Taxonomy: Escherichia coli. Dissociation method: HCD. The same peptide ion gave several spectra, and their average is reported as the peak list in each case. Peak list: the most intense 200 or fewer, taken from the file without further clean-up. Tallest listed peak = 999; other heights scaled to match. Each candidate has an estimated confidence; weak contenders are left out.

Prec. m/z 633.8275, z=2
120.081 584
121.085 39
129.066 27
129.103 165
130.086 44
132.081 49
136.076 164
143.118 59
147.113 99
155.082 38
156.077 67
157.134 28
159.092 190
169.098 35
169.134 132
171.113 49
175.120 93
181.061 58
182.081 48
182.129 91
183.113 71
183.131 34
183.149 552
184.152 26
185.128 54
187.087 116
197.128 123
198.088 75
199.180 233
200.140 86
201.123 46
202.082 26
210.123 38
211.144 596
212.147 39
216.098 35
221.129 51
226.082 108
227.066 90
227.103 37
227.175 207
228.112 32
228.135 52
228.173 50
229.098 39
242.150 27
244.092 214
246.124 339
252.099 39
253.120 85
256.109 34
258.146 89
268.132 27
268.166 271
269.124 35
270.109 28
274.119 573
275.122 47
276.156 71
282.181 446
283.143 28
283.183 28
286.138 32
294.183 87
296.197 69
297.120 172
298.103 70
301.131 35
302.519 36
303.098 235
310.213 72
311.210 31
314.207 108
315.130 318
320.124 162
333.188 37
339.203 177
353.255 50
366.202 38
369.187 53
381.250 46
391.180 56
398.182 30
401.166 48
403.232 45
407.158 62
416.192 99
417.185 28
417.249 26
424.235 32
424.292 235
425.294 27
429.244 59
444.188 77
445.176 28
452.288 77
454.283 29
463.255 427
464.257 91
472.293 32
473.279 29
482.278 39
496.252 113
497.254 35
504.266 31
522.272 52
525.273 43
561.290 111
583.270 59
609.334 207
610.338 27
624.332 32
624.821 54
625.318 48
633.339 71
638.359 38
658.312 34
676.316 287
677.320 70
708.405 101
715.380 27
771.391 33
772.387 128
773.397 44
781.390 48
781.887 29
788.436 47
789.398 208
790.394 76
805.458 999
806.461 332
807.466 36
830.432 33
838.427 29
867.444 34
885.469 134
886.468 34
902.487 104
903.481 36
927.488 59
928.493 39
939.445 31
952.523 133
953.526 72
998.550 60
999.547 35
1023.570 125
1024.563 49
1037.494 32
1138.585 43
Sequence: QDAFPVLYTGR (confident, 99%)
Modified residues: none; Monoisotopic mass: 1265.6404 Da; Explained intensity: 31%; Source protein: Glycine dehydrogenase (decarboxylating) (gcvP, P33195); Organism: Escherichia coli
Fragment ions:
175.120	y1
333.188	y3
496.252	y4
609.334	y5
708.405	y6
805.458	y7
403.232	y7²⁺
952.523	y8
1023.570	y9
1138.585	y10
244.092	b2
315.130	b3
658.312	b6
788.436	y7-NH3
561.290	y10-NH3²⁺
226.082	b2-H2O
227.066	b2-NH3
297.120	b3-H2O
298.103	b3-NH3
444.188	b4-H2O
445.176	b4-NH3
216.098	a2
624.821	precursor-H2O²⁺
310.213	int PVL
473.279	int PVLY
120.081	imm. F
136.076	imm. Y
121.085	imm. F+i
497.254	y4+i
610.338	y5+i
625.318	precursor-H2O²⁺+i
806.461	y7+i
807.466	y7+2i
953.526	y8+i
1024.563	y9+i